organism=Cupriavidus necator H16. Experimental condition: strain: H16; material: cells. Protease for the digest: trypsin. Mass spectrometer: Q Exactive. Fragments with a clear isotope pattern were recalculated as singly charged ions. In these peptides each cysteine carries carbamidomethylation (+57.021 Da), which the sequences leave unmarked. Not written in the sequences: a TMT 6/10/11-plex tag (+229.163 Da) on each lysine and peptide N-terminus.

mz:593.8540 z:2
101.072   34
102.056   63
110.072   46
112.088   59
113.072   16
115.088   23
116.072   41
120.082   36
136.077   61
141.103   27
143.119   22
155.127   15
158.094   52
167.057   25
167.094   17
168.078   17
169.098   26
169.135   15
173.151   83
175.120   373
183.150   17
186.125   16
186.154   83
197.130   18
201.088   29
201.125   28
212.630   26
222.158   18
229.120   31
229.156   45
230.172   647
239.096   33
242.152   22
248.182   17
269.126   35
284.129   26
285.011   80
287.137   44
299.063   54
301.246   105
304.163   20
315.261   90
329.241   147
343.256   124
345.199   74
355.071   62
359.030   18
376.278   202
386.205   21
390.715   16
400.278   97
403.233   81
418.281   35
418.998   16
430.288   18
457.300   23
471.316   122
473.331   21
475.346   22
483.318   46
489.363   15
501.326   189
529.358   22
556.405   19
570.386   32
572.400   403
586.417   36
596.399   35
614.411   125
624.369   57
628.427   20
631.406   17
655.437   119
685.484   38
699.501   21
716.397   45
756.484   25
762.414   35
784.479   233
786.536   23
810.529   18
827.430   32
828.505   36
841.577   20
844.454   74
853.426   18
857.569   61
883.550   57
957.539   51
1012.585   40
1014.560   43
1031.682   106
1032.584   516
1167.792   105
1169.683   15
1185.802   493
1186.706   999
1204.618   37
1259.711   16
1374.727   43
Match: LQLAEVER 95%
Modifications: only the fixed ones; Chemical formula: C49[13C]4H92N13[15N]O16; Precursor error: +1.2 ppm; Explained intensity: 42%; Bond coverage: 6 of 7; Protein: Bifunctional protein GlmU (glmU, Q0KF07); Protein positions: 226-233; Taxon: Cupriavidus necator; Measured neutral mass: 1185.693 Da
Annotated peaks: imm. Q at 101.072; imm. E at 102.056; imm. R-NH3 at 112.088; y1-NH3+ at 158.094; y1+ at 175.120; cleaved tag at 230.172; y2-NH3+ at 287.137; y2+ at 304.163; a1+ at 315.261; b1+ at 343.256; y3-NH3+ at 386.205; y3+ at 403.233; b2+ at 471.316; a3+ at 556.405; b4+ at 655.437; y6+ at 716.397; a5+ at 756.484; b5+ at 784.479; y7-NH3+ at 827.430; y7+ at 844.454; b6+ at 883.550; b7+ at 1012.585; precursor+ at 1186.706